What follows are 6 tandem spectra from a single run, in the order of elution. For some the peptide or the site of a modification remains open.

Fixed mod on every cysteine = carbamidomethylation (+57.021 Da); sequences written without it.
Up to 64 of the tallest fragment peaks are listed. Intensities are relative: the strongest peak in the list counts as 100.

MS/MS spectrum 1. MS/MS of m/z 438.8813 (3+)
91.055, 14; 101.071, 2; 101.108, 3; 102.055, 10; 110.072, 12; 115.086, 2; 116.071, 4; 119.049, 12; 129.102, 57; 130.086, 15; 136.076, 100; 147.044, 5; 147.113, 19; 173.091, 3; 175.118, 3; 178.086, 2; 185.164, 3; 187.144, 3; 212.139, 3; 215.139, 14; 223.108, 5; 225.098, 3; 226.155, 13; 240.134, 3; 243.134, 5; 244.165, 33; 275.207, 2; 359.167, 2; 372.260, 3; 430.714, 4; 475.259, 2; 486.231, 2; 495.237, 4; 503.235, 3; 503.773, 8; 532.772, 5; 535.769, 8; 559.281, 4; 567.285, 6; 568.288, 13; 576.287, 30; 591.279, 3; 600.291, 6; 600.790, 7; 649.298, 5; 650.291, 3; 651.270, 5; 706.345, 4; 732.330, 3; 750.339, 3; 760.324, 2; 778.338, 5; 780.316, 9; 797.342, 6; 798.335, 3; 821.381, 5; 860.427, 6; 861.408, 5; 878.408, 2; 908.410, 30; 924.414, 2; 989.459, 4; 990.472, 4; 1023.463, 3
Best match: YSDRYEEKPK
How sure: 0.95
Modified residues: none
Formula: C58H87N15O20
Measured neutral mass: 1313.622 Da
Order not shown by the fragments: R4-E7
Peak labels: 136.076 Y immonium | 129.102 y(1)-18 | 244.165 y(2) | 576.287 y(9)^2 | 147.113 y(1) | 130.086 y(1)-17 | 226.155 y(2)-18 | 102.055 E immonium | 567.285 y(9)-18^2 | 223.108 a(2) | 532.772 y(8)^2 | 101.108 K immonium | 372.260 y(3) | 359.167 int(SDR) | 475.259 y(7)^2

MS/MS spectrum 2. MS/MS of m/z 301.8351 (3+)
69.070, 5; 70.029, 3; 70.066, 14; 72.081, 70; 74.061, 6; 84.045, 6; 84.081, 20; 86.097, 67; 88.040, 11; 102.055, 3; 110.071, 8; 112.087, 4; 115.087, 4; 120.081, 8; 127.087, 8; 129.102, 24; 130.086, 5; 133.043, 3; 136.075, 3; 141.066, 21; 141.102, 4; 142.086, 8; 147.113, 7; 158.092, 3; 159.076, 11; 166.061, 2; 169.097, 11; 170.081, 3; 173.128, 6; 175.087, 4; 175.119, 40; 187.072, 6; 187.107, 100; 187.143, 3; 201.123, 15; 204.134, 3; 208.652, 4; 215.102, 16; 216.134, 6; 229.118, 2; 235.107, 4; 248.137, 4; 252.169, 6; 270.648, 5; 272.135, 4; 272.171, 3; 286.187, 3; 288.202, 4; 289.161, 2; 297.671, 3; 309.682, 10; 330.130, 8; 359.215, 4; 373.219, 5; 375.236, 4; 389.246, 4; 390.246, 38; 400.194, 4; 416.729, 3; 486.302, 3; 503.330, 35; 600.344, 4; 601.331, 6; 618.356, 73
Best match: none found
Measured neutral mass: 902.483 Da

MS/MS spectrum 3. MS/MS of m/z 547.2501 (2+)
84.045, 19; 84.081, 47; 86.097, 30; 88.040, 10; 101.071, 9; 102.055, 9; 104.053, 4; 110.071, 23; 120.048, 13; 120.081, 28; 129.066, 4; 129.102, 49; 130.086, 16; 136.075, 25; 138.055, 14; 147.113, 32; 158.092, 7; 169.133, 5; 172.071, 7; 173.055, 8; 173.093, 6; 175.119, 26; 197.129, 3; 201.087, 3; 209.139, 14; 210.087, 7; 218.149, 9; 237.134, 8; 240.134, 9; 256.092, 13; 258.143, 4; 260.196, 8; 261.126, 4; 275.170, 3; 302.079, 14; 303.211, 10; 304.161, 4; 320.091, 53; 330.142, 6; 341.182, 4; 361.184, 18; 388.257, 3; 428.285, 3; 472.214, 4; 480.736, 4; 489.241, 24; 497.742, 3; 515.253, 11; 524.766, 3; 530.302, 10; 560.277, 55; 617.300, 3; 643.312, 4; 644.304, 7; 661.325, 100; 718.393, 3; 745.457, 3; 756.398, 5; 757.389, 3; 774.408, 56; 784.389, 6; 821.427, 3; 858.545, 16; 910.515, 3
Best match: no peptide assigned
Measured neutral mass: 1092.486 Da

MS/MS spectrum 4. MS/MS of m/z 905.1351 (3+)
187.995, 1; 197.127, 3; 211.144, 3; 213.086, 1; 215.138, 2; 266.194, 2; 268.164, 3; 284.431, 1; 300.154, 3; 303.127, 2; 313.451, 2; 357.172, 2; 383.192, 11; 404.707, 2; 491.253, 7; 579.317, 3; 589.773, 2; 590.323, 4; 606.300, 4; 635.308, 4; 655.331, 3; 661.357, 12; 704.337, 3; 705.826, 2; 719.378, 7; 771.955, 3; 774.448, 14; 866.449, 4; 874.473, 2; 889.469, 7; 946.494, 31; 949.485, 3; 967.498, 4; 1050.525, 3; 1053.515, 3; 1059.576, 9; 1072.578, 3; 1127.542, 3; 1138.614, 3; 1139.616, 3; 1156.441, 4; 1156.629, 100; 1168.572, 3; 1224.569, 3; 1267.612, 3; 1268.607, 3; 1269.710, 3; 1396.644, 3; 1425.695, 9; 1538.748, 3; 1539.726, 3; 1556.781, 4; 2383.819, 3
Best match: no reliable match
Measured neutral mass: 2712.383 Da

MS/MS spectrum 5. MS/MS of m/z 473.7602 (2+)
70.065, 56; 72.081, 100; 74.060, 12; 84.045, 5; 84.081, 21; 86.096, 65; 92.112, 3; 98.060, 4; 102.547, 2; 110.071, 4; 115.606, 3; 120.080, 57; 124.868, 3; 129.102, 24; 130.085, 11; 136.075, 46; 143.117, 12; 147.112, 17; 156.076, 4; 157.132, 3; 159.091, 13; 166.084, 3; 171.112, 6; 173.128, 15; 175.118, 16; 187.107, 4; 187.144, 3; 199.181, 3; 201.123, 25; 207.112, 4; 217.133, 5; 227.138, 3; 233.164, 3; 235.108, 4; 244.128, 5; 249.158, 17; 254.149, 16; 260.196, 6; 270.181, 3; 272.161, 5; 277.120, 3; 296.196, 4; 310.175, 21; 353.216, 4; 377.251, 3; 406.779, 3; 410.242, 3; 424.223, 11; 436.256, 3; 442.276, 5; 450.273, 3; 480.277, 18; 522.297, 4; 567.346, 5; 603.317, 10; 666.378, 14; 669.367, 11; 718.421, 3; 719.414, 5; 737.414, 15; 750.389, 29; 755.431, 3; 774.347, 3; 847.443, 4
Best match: no confident match
Measured neutral mass: 945.506 Da

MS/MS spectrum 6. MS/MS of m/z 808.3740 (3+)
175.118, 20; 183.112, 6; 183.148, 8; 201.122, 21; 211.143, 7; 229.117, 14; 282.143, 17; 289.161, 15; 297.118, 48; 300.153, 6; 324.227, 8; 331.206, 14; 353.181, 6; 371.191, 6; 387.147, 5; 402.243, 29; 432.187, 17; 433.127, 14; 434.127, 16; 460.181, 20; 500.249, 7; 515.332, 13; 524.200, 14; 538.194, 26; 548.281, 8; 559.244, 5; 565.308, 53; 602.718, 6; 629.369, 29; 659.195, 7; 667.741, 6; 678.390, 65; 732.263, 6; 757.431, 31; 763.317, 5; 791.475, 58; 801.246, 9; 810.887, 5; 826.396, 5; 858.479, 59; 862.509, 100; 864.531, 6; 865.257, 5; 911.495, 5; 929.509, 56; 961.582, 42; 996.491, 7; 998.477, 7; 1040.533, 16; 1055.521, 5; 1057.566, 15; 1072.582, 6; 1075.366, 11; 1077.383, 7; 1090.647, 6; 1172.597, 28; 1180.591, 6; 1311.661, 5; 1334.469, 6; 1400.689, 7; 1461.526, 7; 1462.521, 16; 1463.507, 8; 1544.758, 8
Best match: no peptide assigned
Measured neutral mass: 2422.100 Da

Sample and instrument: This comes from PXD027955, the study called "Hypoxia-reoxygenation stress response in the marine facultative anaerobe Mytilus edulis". The sample was taken from Mytilus edulis. Experimental condition: material: digestive gland mitochondria; extract: phosphoprotein enrichment; treatment: normoxic control. Proteins were cut into peptides with trypsin. Analysis was carried out on Q Exactive.